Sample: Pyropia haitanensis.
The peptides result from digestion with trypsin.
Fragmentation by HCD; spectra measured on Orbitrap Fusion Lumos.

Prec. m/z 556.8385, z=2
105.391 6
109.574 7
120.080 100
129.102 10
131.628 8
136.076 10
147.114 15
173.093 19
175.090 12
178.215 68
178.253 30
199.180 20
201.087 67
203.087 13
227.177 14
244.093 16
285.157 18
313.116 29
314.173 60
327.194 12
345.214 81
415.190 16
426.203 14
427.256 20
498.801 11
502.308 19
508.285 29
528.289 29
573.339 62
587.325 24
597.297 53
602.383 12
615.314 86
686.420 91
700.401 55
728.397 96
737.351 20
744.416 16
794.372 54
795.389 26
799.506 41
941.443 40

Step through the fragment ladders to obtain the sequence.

Neutral precursor mass: 1111.662 Da, from m/z 556.8385 at charge 2+.

y ions read from the C-terminal end; the starting point is water plus a proton (19.018):
y1 147.114: +128.096 = K
y? 502.308: +355.194 = an unread stretch
y? 573.339: +71.031 = A
y? 686.420: +113.081 = L/I
y? 799.506: +113.086 = L/I
The last y ion falls 313.16 short of MH+, which corresponds to an unread stretch

b series | from N-terminus | start H+ (1.007):
b2 201.087: +200.080 = a gap that fits A + E, or C + P (order open)
b3 314.173: +113.086 = L/I
b4 427.256: +113.083 = L/I

That gives [200.080]LLLA[355.194]K; these steps do not settle the rest. Mass does not tell L from I, so L stands for either.

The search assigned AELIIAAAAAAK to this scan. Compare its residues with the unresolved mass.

200.080: AE, 200.080 by calculation
355.194: AAAAA, 355.186 by calculation
Total: 1111.660 Da calculated, 1111.662 Da from the precursor.

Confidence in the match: almost certain, 99%
Identified fragments: 129.102 y1-H2O; 147.114 y1; 173.093 a2; 201.087 b2; 285.157 int. AAAA; 314.173 b3; 427.256 b4; 502.308 y6; 573.339 y7; 686.420 y8; 799.506 y9